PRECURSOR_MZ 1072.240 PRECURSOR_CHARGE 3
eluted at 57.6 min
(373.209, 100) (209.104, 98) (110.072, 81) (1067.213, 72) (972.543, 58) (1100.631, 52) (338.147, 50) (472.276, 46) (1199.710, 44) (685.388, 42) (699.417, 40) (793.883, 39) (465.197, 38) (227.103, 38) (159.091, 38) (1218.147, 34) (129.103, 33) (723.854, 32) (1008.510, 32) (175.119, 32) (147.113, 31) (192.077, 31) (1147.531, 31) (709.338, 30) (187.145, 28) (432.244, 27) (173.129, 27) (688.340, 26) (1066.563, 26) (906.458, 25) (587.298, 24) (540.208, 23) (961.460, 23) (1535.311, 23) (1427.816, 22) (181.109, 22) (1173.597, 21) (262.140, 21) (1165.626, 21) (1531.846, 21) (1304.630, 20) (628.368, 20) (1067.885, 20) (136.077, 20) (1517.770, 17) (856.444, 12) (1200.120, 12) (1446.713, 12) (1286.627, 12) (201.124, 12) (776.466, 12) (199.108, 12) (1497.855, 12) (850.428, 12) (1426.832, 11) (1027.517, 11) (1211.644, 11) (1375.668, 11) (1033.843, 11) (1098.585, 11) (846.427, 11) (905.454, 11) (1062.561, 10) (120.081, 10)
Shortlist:
- STGETIRSQNVMAAASIANIVKSSLGPVGLDK - 90%
Mods: none | Theoretical neutral mass: 3213.7027 Da | Matched intensity: 36% | Source protein: T-complex protein 1 subunit alpha (TCP1, P17987) | Residues: 12-43 | Precursor neutral mass: 3213.698 Da | Order taken from the database: S1-V11, A15-I17, N19-I20, S24-L25, P27-V28, G29-L30
Peak identities: 129.103 is y1-H2O; 147.113 is y1; 262.140 is y2; 432.244 is y4; 587.298 is b11²⁺; 628.368 is y6; 685.388 is y7; 688.340 is b13²⁺; 723.854 is b14²⁺; 793.883 is b16-H2O²⁺; 850.428 is b17-H2O²⁺; 972.543 is y10; 1008.510 is b20²⁺; 1066.563 is parent-NH3³⁺; 1100.631 is y11; 1165.626 is b23²⁺; 1173.597 is b11; 1199.710 is y12; 1200.120 is b24-H2O²⁺; 1286.627 is b12-H2O; 1304.630 is b12; 1375.668 is b13; 1426.832 is y14; 1446.713 is b14; 1497.855 is y15

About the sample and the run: Species sampled: Homo sapiens. The sample was digested using trypsin. Acquired with HCD fragmentation.